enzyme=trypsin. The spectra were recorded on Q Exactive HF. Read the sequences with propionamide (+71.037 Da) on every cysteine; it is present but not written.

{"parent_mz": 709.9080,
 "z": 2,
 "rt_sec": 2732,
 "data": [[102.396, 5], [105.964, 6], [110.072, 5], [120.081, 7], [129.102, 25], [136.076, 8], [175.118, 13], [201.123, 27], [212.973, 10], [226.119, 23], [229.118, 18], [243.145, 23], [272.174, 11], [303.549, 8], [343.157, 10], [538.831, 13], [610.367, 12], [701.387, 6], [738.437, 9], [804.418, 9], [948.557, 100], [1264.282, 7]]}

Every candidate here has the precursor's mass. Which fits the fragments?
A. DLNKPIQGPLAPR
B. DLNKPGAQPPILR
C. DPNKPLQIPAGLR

A = DLNKPIQGPLAPR. Matched b and y ions stand at 8 for A, 5 for B and 1 for C.

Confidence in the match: 99%
Annotated peaks: y1 at 175.118; a2 at 201.123; b2 at 229.118; int. NK at 243.145; y2 at 272.174; b3 at 343.157; y10++ at 538.831; y6 at 610.367; p-NH3++ at 701.387; y7 at 738.437; y9 at 948.557